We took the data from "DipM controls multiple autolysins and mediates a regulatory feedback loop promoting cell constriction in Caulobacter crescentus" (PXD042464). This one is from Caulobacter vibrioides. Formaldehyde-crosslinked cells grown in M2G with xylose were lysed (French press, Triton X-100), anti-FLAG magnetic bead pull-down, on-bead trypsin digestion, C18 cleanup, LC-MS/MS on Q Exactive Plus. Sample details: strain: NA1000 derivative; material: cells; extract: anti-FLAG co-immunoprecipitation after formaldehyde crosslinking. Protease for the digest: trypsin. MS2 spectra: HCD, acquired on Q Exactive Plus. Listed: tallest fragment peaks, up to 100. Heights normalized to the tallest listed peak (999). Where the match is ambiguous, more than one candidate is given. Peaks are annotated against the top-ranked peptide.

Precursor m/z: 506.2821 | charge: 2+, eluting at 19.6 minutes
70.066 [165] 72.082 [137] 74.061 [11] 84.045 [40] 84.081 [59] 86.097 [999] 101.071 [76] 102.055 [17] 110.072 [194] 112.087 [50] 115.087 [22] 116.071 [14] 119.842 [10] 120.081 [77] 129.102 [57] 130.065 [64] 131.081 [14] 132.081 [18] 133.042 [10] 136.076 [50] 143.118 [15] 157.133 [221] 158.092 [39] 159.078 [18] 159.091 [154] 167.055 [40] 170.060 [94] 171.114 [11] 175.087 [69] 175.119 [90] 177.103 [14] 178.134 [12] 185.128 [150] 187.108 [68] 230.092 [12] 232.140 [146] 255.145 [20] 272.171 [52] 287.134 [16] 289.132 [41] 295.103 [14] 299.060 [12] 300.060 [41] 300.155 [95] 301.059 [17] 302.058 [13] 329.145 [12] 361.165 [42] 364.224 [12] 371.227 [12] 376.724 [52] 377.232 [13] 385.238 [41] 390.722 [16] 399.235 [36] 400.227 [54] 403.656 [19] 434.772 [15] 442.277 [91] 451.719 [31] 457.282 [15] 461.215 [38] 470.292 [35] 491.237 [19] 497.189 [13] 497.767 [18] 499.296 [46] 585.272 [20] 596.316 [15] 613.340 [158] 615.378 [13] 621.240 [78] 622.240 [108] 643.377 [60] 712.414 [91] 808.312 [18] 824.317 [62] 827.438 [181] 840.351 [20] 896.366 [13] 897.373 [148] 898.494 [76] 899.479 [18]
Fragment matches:
y1: 175.119
y2: 272.171
y3: 400.227
y4: 499.296
y5: 613.340
y6: 712.414
y7: 827.438
b2: 185.128
b3: 300.155
y1-NH3: 158.092
y2-NH3: 255.145
y5-NH3: 596.316
a2: 157.133
precursor-NH3(2+): 497.767
internal DVN: 329.145
immonium P: 70.066
immonium V: 72.082
immonium Q-NH3: 84.045
immonium L/I: 86.097
immonium Q: 101.071
immonium R-NH3: 112.087
Leading candidate: LADVNVQPR (confidence 0.99)
Elemental formula: C43H74N14O14; Calculated monoisotopic mass: 1010.5509 Da; Mass error: -1.2 ppm; Intensity explained: 51%; Bonds covered: 7 of 8; Protein's organism: Caulobacter vibrioides; Residues whose order the peaks leave open: L1-A2